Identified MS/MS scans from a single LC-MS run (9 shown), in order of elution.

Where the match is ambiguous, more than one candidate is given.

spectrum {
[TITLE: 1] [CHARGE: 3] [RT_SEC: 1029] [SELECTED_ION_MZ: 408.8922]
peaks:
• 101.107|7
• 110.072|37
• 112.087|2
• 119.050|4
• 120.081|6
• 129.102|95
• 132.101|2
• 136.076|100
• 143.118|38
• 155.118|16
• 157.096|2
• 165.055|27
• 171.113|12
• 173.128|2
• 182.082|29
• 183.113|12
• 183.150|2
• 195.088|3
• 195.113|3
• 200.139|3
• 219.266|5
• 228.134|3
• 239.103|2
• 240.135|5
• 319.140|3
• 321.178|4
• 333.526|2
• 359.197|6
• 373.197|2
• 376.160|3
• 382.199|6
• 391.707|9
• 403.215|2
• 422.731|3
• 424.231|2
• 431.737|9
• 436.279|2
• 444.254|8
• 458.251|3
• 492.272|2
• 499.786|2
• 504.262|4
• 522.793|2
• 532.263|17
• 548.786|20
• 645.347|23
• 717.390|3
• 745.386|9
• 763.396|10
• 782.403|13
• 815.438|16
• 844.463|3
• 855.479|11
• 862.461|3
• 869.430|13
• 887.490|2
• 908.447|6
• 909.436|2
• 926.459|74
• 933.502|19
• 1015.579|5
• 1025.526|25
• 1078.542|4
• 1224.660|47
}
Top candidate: KAVGSHIRGHY, 99%
Calculated mass: 1223.6523 Da; Precursor neutral mass: 1223.655 Da
Identified fragments: 101.107: a1, 110.072: Imm-H, 112.087: Imm-R-17, 129.102: int. VG-28, 136.076: Imm-Y, 143.118: int. AV-28, 157.096: int. VG, 171.113: int. AV, 182.082: y1, 183.113: b2-17, 195.088: int. GH, 200.139: b2, 228.134: int. AVG, 319.140: y2, 376.160: y3, 391.707: y6^2+, 403.215: precursor-17^3+, 504.262: y9-18^2+, 532.263: y4, 548.786: y10^2+, 645.347: y5, 782.403: y6, 869.430: y7, 908.447: y8-18, 909.436: y8-17, 926.459: y8, 1025.526: y9, 1224.660: precursor

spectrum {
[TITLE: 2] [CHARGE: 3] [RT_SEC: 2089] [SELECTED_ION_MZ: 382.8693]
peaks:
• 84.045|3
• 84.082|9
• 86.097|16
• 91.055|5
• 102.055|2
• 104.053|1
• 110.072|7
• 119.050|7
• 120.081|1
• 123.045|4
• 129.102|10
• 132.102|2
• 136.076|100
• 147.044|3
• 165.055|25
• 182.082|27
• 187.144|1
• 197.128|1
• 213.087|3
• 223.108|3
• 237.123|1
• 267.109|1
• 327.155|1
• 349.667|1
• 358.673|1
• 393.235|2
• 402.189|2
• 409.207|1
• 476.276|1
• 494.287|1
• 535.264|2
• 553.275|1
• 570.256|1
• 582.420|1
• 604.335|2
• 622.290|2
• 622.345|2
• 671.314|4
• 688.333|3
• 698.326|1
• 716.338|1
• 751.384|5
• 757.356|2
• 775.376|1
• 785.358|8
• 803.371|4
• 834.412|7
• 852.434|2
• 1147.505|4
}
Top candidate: RVHTQETLY, 99%
Calculated mass: 1145.5829 Da; Precursor neutral mass: 1145.586 Da
Identified fragments: 84.045: Imm-E-18, 86.097: Imm-L/I, 102.055: Imm-E, 110.072: Imm-H, 136.076: Imm-Y, 182.082: y1, 393.235: b3, 476.276: b4-18, 494.287: b4, 604.335: b5-18, 622.345: b5, 751.384: b6, 834.412: b7-18, 852.434: b7

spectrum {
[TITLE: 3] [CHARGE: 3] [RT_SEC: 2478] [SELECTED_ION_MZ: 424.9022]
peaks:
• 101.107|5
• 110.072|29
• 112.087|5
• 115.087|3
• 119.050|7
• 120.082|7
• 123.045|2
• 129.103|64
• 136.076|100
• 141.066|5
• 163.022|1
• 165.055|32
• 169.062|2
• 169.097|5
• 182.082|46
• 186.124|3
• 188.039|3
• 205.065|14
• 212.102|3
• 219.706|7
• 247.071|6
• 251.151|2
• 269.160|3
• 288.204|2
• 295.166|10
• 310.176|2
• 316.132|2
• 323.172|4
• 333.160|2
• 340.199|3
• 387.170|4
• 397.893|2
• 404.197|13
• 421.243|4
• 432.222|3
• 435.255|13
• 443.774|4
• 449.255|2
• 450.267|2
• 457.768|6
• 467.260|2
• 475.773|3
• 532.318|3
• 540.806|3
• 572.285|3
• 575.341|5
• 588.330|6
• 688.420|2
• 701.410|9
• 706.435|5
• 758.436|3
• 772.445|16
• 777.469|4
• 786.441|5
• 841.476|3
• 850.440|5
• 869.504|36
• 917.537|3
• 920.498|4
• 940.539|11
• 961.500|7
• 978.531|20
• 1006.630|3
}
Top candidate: KGM[+15.9949]APALRHLY, 99%
Calculated mass: 1271.6809 Da; Precursor neutral mass: 1271.685 Da
Identified fragments: 101.107: a1, 110.072: Imm-H, 112.087: Imm-R-17, 136.076: Imm-Y, 169.097: b2-17, 182.082: y1, 186.124: b2, 205.065: int. GM[+15.9949], 251.151: int. HL, 269.160: b3-64, 295.166: y2, 316.132: b3-17, 333.160: b3, 340.199: b4-64, 387.170: b4-17, 404.197: b4, 421.243: b8^2+, 432.222: y3, 435.255: y7^2+, 572.285: b6, 575.341: int. PALRH, 588.330: y4, 701.410: y5, 772.445: y6, 841.476: b8, 869.504: y7, 940.539: y8, 961.500: b9-17, 978.531: b9

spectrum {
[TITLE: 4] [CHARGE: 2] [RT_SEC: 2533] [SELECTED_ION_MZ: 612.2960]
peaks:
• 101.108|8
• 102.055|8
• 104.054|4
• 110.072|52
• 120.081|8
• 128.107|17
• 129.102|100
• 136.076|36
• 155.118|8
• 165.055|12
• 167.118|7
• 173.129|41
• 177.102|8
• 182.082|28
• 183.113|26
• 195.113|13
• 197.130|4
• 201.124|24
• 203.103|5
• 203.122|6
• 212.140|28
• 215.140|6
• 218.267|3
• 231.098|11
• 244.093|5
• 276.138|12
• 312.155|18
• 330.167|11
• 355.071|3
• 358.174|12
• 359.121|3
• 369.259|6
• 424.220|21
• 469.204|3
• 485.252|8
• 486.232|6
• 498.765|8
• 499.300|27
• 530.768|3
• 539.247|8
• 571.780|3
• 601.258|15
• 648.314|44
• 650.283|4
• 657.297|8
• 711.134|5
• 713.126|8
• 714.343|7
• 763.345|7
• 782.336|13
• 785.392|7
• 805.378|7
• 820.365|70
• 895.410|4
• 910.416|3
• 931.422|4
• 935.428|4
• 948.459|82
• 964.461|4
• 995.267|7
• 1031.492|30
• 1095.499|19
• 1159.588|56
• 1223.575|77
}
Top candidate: KM[+15.9949]KGDYFRY, 90%
Calculated mass: 1222.5805 Da; Precursor neutral mass: 1222.577 Da
Identified fragments: 101.108: a1, 104.054: Imm-M, 120.081: Imm-F, 136.076: Imm-Y, 182.082: y1, 212.140: b2-64, 276.138: b2, 485.252: y3, 539.247: y8-18^2+, 648.314: y4, 763.345: y5, 820.365: y6, 948.459: y7, 1031.492: y8-64, 1095.499: y8

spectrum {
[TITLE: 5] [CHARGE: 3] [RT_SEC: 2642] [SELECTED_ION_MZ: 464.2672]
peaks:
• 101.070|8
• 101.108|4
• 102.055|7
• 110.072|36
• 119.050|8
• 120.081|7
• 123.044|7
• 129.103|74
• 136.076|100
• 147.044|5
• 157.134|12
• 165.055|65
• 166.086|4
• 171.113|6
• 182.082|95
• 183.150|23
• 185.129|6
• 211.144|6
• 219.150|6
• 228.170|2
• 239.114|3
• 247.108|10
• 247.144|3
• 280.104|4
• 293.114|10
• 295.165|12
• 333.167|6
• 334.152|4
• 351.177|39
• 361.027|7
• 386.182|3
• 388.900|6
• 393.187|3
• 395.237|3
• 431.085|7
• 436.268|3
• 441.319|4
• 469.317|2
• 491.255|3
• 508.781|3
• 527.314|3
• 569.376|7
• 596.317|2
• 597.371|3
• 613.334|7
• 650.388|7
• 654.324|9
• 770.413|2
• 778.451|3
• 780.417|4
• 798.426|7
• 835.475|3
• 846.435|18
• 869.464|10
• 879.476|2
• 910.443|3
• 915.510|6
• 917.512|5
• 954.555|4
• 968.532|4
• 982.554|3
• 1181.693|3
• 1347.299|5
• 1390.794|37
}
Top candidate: KVFTHQGKVALY, 99%
Calculated mass: 1389.7769 Da; Precursor neutral mass: 1389.780 Da
Identified fragments: 101.070: Imm-Q, 101.108: a1, 110.072: Imm-H, 120.081: Imm-F, 136.076: Imm-Y, 182.082: y1, 211.144: b2-17, 228.170: b2, 295.165: y2, 386.182: int. FTH, 508.781: y9^2+, 596.317: b5-17, 650.388: y6, 778.451: y7, 780.417: b7-18, 798.426: b7, 915.510: y8, 1390.794: precursor

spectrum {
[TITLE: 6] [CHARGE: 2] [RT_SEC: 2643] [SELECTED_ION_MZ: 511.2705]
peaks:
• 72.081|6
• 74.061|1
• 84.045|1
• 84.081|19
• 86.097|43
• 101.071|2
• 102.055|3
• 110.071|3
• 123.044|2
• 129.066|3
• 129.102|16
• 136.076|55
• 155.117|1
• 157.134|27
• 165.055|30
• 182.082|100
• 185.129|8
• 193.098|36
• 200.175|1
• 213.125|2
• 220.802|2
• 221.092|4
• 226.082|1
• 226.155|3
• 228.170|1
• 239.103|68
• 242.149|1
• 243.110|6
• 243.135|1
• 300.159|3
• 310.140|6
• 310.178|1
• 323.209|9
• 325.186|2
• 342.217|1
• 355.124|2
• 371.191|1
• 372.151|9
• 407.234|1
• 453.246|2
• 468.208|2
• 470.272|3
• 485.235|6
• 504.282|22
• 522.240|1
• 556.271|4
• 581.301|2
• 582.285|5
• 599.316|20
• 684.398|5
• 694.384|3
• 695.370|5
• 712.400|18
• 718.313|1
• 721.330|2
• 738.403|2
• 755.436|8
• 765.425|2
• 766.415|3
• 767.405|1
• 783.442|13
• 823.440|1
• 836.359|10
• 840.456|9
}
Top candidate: KVNQELAGY, 99%
Calculated mass: 1020.5240 Da; Precursor neutral mass: 1020.526 Da
Identified fragments: 72.081: Imm-V, 84.045: Imm-E-18, 84.081: Imm-K-17, 86.097: Imm-L/I, 101.071: Imm-Q, 102.055: Imm-E, 129.066: int. AG, 136.076: Imm-Y, 157.134: int. LA-28, 182.082: y1, 185.129: int. LA, 200.175: a2, 221.092: y2-18, 228.170: b2, 239.103: y2, 242.149: int. LAG, 243.110: int. NQ, 243.135: int. EL, 300.159: b5^2+, 310.140: y3, 325.186: b3-17, 342.217: b3, 371.191: int. QEL, 372.151: int. NQE, 453.246: b4-17, 470.272: b4, 485.235: int. NQEL, 581.301: b5-18, 582.285: b5-17, 599.316: b5, 694.384: b6-18, 695.370: b6-17, 712.400: b6, 765.425: b7-18, 766.415: b7-17, 783.442: b7, 840.456: b8

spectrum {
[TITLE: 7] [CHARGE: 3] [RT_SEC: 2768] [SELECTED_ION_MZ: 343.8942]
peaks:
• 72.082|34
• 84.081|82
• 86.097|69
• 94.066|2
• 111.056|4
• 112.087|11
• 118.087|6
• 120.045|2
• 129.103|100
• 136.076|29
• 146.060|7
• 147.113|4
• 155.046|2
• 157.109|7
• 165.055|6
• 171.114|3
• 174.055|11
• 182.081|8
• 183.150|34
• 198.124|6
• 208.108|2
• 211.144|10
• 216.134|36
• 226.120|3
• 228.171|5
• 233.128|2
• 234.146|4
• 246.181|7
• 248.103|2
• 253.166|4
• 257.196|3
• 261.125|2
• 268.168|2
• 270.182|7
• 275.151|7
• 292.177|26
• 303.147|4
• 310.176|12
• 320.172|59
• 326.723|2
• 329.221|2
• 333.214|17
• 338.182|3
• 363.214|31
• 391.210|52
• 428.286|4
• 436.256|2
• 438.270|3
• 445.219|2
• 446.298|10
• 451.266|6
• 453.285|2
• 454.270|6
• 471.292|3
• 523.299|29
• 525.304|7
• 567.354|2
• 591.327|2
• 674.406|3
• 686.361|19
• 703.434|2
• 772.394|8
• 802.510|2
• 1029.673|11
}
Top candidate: KVKDILSKV, 99%
Calculated mass: 1028.6594 Da; Precursor neutral mass: 1028.661 Da
Identified fragments: 72.082: Imm-V, 84.081: Imm-K-17, 86.097: Imm-L/I, 118.087: y1, 211.144: b2-17, 228.171: b2, 246.181: y2, 329.221: int. LSK, 333.214: y3, 428.286: y4-18, 446.298: y4, 453.285: b4-18, 454.270: b4-17, 471.292: b4, 567.354: b5-17, 674.406: y6, 802.510: y7, 1029.673: precursor

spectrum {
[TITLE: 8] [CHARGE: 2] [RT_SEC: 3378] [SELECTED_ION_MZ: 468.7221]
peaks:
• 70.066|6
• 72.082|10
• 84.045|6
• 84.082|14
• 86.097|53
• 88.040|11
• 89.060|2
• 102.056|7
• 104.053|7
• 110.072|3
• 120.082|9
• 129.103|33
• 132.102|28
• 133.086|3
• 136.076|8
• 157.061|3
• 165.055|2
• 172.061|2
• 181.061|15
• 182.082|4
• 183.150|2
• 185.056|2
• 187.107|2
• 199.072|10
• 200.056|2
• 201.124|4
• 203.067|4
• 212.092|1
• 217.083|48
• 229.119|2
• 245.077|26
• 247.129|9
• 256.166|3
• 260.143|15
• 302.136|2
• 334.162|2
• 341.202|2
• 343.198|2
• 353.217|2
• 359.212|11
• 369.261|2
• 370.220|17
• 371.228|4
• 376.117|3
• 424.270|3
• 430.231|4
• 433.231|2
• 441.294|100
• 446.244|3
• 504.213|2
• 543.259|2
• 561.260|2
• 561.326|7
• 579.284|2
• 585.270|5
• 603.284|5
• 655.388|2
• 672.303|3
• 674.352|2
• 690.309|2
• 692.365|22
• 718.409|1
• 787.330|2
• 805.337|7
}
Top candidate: DEMKVSDL, 99%
Calculated mass: 935.4270 Da; Precursor neutral mass: 935.430 Da
Identified fragments: 72.082: Imm-V, 84.045: Imm-E-18, 84.082: Imm-K-17, 86.097: Imm-L/I, 88.040: a1, 102.056: Imm-E, 104.053: Imm-M, 132.102: y1, 185.056: int. SD-18, 187.107: int. VS, 203.067: int. SD, 217.083: a2, 229.119: y2-18, 245.077: b2, 247.129: y2, 260.143: int. MK, 302.136: int. VSD, 334.162: y3, 359.212: int. MKV, 376.117: b3, 430.231: int. KVSD, 433.231: y4, 446.244: int. MKVS, 504.213: b4, 561.326: y5, 585.270: b5-18, 603.284: b5, 672.303: b6-18, 674.352: y6-18, 690.309: b6, 692.365: y6, 787.330: b7-18, 805.337: b7

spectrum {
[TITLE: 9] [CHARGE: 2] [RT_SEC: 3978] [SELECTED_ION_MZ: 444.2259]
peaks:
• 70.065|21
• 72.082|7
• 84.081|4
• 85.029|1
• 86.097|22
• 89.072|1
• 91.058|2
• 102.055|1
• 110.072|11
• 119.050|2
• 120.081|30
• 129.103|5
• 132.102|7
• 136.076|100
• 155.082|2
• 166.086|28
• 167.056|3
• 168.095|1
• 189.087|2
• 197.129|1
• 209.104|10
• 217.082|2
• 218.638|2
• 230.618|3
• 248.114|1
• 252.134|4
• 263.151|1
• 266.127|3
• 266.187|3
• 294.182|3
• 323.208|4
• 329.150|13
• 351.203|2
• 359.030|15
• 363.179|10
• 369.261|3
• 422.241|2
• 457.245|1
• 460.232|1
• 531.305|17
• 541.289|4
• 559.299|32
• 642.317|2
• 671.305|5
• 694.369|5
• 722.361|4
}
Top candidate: HAGPPVYF, 99%
Calculated mass: 886.4337 Da; Precursor neutral mass: 886.437 Da
Identified fragments: 70.065: Imm-P, 72.082: Imm-V, 110.072: Imm-H, 120.081: Imm-F, 136.076: Imm-Y, 155.082: int. GP, 166.086: y1, 197.129: int. PV, 209.104: b2, 230.618: b5^2+, 248.114: b3-18, 252.134: int. GPP, 266.127: b3, 294.182: int. PPV, 329.150: y2, 351.203: int. GPPV, 363.179: b4, 457.245: int. PPVY, 460.232: b5, 531.305: a6, 541.289: b6-18, 559.299: b6, 694.369: a7, 722.361: b7

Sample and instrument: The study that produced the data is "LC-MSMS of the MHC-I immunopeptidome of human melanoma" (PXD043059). The sample was taken from Homo sapiens. Sample details: extract: MHC class I immunoprecipitated peptides. These are peptides measured without any protease digest. For these measurements the instrument was orbitrap.